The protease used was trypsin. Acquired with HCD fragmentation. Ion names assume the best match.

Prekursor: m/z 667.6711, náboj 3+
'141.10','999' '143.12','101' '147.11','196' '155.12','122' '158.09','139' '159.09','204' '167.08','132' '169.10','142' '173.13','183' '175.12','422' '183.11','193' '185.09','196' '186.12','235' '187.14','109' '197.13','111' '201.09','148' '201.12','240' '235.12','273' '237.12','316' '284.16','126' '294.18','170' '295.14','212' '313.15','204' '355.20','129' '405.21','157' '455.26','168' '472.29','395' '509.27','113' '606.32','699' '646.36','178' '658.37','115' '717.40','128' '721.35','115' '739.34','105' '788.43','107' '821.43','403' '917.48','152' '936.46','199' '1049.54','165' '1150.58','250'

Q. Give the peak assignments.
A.
| m/z | ion |
|---|---|
| 147.11 | y1 |
| 294.18 | y2 |
| 509.27 | y4 |
| 606.32 | y5 |
| 721.35 | y6 |
| 646.36 | b6 |
| 717.40 | b7 |
| 788.43 | b8 |
| 917.48 | b9 |
| 405.21 | y3-17 |
| 284.16 | int PSV |
| 295.14 | int PSQ-18 |
| 313.15 | int PSQ |
| 355.20 | int APSV |

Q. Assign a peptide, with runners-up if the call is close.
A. KYAPSVAAEVTYDPSQFK, 0.99

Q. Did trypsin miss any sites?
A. 1 missed: after K1.

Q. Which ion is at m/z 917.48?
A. That peak, m/z 917.48, is b9: the first 9 residues (KYAPSVAAE), charge 1+.

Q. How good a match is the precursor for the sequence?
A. Theoretical m/z = 667.6703, thus error = +1.2 ppm.